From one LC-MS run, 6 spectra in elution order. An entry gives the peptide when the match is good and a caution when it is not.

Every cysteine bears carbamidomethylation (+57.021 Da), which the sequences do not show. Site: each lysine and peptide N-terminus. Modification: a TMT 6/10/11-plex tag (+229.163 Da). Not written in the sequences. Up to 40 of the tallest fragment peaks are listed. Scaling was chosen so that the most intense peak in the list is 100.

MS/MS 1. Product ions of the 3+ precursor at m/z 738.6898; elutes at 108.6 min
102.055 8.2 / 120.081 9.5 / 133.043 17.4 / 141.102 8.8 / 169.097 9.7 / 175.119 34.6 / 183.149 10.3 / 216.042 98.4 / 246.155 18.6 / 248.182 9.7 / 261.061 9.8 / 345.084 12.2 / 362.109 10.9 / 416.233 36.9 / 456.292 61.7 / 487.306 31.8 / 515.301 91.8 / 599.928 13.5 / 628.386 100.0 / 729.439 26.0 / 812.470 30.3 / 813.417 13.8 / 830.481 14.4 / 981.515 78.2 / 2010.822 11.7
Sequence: GEVITTY(+79.97)CPANNEPIAR 98%
Theoretical neutral mass: 2213.0391 Da
Mass error: +3.8 ppm
Bonds covered: 10 of 16
Protein match: Alpha-aminoadipic semialdehyde dehydrogenase (Aldh7a1, Q9DBF1)
Organism: Mus musculus
Neutral mass: 2213.048 Da
What each peak is:
175.119,y(1)+
246.155,y(2)+
456.292,y(4)+
813.417,y(7)+
981.515,y(9)+
416.233,b(2)+
515.301,b(3)+
628.386,b(4)+
729.439,b(5)+
830.481,b(6)+
812.470,b(6)-H2O+
487.306,a(3)+
141.102,internal PA-CO
169.097,internal PA
345.084,internal TY(+79.97)
102.055,E immonium
133.043,C(cam) immonium
216.042,Y(ph) immonium

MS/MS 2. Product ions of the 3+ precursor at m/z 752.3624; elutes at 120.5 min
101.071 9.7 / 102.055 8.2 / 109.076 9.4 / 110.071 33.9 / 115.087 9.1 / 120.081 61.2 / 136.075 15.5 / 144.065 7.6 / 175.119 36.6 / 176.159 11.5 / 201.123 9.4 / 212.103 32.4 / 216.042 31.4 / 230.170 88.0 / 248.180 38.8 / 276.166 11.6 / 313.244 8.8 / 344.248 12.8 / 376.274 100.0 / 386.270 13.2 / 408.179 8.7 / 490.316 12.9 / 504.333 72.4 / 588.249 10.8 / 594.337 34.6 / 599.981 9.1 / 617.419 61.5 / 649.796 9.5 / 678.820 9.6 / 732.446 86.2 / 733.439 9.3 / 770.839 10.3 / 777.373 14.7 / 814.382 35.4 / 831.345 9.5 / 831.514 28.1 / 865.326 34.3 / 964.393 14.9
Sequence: RQHS(+79.97)Y(+79.97)DTFVDLQK 60%; else RQHSY(+79.97)DT(+79.97)FVDLQK 35%
The doubt is over which residue is modified.
Protein match: Glutamate receptor ionotropic, NMDA 2B (Grin2b, Q01097)
Organism: Mus musculus
Neutral mass: 2254.065 Da
What each peak is, assuming the first:
376.274,y(1)+
504.333,y(2)+
617.419,y(3)+
732.446,y(4)+
831.514,y(5)+
386.270,b(1)+
770.839,b(10)-H3PO4++
101.071,Q immonium
110.071,H immonium
120.081,F immonium
136.075,Y immonium
216.042,Y(ph) immonium
230.170,intact tag

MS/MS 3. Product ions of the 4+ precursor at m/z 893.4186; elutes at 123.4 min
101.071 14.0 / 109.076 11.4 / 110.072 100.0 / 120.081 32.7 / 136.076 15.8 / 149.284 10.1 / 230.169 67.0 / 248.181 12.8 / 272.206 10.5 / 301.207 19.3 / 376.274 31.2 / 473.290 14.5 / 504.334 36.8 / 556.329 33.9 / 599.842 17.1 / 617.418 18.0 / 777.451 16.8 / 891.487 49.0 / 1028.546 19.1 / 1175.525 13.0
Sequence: AATT(+79.97)PTATY(+79.97)NSDRDNSFLQVHNCIQK 35%; else AATT(+79.97)PTATYNSDRDNS(+79.97)FLQVHNCIQK 10%; else AATT(+79.97)PTATYNS(+79.97)DRDNSFLQVHNCIQK 10%; else AATT(+79.97)PTAT(+79.97)YNSDRDNSFLQVHNCIQK 5%; else none of these 40%
The doubt is over which residue is modified.
Neutral mass: 3569.645 Da
What each peak is, assuming the first:
376.274,y(1)+
504.334,y(2)+
617.418,y(3)+
777.451,y(4)+
891.487,y(5)+
1028.546,y(6)+
301.207,b(1)+
473.290,b(3)+
556.329,b(4)-H3PO4+
101.071,Q immonium
110.072,H immonium
120.081,F immonium
136.076,Y immonium
230.169,intact tag

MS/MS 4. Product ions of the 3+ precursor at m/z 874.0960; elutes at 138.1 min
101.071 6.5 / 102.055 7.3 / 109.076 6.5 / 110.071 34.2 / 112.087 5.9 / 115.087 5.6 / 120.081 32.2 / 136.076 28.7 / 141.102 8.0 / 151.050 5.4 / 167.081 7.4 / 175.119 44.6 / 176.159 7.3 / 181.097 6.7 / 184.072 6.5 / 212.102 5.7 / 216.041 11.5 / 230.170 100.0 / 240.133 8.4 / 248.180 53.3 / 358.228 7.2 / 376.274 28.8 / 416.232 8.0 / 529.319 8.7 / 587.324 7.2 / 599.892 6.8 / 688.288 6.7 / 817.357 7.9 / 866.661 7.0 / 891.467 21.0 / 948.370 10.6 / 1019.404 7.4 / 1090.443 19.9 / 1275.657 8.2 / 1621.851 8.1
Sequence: QY(+79.97)SMEAAPAAPFRPSQGFLSR 85%; else none of these 15%
Theoretical neutral mass: 2619.2508 Da
Mass error: +5.9 ppm
Bonds covered: 7 of 20
Protein match: Ras/Rap GTPase-activating protein SynGAP (Syngap1, F6SEU4)
Organism: Mus musculus
Neutral mass: 2619.266 Da
What each peak is:
175.119,y(1)+
891.467,y(8)+
358.228,b(1)+
688.288,b(3)+
948.370,b(5)+
1019.404,b(6)+
1090.443,b(7)+
240.133,internal AAP
101.071,Q immonium
102.055,E immonium
112.087,R-NH3 immonium
120.081,F immonium
136.076,Y immonium
216.041,Y(ph) immonium
230.170,intact tag

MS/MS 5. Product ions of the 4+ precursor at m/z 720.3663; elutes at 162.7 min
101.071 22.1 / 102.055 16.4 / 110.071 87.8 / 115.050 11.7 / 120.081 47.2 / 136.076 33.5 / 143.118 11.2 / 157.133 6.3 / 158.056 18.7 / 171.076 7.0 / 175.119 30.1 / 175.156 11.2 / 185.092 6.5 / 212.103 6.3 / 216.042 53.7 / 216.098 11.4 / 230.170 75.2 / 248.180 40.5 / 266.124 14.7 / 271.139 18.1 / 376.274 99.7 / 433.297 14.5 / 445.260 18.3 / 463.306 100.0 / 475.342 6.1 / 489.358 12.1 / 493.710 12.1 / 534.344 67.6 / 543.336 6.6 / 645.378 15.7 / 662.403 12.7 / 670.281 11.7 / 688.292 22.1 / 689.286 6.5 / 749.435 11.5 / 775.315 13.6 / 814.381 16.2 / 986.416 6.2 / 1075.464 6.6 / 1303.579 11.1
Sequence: NTY(+79.97)SQTALDIVHQFTTSQASK 99%
Theoretical neutral mass: 2877.4315 Da
Mass error: +1.6 ppm
Bonds covered: 10 of 20
Protein match: Caskin-1 (Caskin1, Q6P9K8)
Organism: Mus musculus
Neutral mass: 2877.436 Da
What each peak is:
376.274,y(1)+
463.306,y(2)+
534.344,y(3)+
662.403,y(4)+
749.435,y(5)+
445.260,b(2)+
688.292,b(3)+
775.315,b(4)+
1075.464,b(7)+
1303.579,b(9)+
645.378,y(4)-NH3+
670.281,b(3)-H2O+
986.416,b(6)-H2O+
216.098,internal SQ
266.124,internal HQ
101.071,Q immonium
110.071,H immonium
120.081,F immonium
136.076,Y immonium
216.042,Y(ph) immonium
230.170,intact tag

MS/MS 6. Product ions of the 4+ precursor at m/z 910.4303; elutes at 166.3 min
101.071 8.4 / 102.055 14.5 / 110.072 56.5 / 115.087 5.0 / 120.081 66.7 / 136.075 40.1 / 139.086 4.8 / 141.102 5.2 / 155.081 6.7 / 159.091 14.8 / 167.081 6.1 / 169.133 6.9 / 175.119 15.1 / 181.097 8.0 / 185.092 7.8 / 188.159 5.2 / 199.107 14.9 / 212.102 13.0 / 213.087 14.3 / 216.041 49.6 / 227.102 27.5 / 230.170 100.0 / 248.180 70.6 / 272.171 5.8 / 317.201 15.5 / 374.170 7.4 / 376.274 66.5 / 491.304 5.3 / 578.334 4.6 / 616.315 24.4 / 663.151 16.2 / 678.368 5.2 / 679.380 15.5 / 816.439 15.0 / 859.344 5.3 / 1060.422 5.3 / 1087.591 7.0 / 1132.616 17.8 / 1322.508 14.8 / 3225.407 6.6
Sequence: SPSDY(+79.97)SNFDPEFLNEKPQLS(+79.97)FSDK 85%; else none of these 15%
Theoretical neutral mass: 3637.6875 Da
Mass error: +1.3 ppm
Bonds covered: 9 of 23
Protein match: Protein kinase C delta type (Prkcd, P28867)
Organism: Mus musculus
Neutral mass: 3637.692 Da
What each peak is:
376.274,y(1)+
491.304,y(2)+
578.334,y(3)+
3225.407,y(22)+
317.201,b(1)+
616.315,b(4)+
859.344,b(5)+
1060.422,b(7)+
1322.508,b(9)+
1132.616,y(8)-H3PO4+
374.170,internal PEF
101.071,Q immonium
102.055,E immonium
120.081,F immonium
136.075,Y immonium
216.041,Y(ph) immonium
230.170,intact tag

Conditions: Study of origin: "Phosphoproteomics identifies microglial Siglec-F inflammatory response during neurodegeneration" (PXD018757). The sample was sourced from Mus musculus. Conditions of this sample: method: TMT labelled, phosphopeptide enrichment, LC-MS/MS; extract: phosphotyrosine enrichment. The proteins had been digested by trypsin. Tandem mass spectra were obtained by HCD.